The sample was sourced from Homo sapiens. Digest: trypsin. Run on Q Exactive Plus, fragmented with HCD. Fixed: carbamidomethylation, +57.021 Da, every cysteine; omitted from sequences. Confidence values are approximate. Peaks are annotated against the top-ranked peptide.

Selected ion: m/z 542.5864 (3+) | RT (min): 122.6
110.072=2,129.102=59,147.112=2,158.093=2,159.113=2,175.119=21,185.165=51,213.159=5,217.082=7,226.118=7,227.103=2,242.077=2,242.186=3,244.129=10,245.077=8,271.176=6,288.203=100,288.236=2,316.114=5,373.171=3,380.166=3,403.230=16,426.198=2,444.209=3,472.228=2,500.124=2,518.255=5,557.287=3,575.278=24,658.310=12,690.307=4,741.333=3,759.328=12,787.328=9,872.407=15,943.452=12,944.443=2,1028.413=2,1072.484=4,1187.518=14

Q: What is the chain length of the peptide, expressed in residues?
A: The peptide is 14 residues long.

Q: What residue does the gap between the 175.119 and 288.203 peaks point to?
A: With a residue mass of 113.084, leucine or isoleucine (L/I) matches the gap of 113.084.

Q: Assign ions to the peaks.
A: y1 175.119 | y2 288.203 | y3 403.230 | y4 518.255 | y5 575.278 | y6 690.307 | b2 213.159 | y1-NH3 158.093 | y2-NH3 271.176 | y7-H3PO4 759.328 | y7-H3PO4++ 380.166 | y8-H3PO4 872.407 | y9-H3PO4 943.452 | y9-H3PO4++ 472.228 | y10-H3PO4 1072.484 | y11-H3PO4 1187.518 | y12-H3PO4++ 658.310 | a2 185.165 | internal DE-CO 217.082 | internal IK 242.186 | internal KD 244.129 | internal DE 245.077 | internal DEA 316.114 | internal KDE 373.171 | internal KDEA 444.209

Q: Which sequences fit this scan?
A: VIKDEALS[Phospho]DGDDLR
Estimated confidence: near certain

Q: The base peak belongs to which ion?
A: The peak at m/z 288.203 is assigned to y2, which represents the last 2 residues (LR), charge 1+.

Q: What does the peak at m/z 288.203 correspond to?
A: That's y2 at m/z 288.203, in other words the last 2 residues (LR), charge 1+.